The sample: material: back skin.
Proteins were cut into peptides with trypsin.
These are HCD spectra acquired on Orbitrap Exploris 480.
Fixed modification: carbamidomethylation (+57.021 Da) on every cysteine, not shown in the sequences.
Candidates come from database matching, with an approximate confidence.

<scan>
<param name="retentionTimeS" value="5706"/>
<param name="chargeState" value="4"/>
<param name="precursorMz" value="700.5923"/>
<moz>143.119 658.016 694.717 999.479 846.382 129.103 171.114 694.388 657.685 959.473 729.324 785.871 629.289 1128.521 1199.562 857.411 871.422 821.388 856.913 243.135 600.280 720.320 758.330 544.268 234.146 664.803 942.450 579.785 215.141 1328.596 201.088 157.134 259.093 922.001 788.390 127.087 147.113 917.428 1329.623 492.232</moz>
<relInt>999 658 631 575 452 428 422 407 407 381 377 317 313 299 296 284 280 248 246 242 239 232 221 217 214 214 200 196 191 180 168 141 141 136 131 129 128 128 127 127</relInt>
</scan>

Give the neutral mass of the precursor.
2798.340 Da, calculated as (m/z − 1.00728) × 4.

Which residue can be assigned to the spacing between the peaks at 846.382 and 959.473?
Delta = 113.091; match: leucine or isoleucine (L/I) (residue mass 113.084).

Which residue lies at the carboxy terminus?
The residue is lysine (K).

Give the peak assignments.
y1 +K = 147.11, y2 +S = 234.15, y4 +EE = 492.23, y5 +H = 629.29, y6 +E = 758.33, y7 +L = 871.42, y8 +A = 942.45, y9 +G = 999.48, y10 +E = 1128.52, y11 +A = 1199.56, y11^2 = 600.28, y12 +E = 1328.60, y12^2 = 664.80, y13^2 +E = 729.32, y14^2 +L = 785.87, y15^2 +A = 821.39, y16^2 +A = 856.91, b2 +GL = 171.11, b8 = 846.38, b9 +I = 959.47, b10^2 +Q = 544.27, b11^2 +A = 579.79, y1-H2O = 129.10, y13-H2O^2 = 720.32, a2 = 143.12, internal-EA = 201.09, internal-LE-CO = 215.14, internal-LE = 243.14, internal-EE = 259.09, y16^2 iso1 = 857.41

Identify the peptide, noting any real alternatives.
GLESEKSDIQAALEEAEGALEHEESK [0.99]

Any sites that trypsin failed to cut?
Cleavage did not occur after K6; the total is 1.

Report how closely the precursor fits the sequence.
The calculated m/z is 700.5846, so the error is +11.0 ppm.

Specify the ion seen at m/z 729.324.
m/z 729.324 = y13^2; the last 13 residues (EEAEGALEHEESK), charge 2+.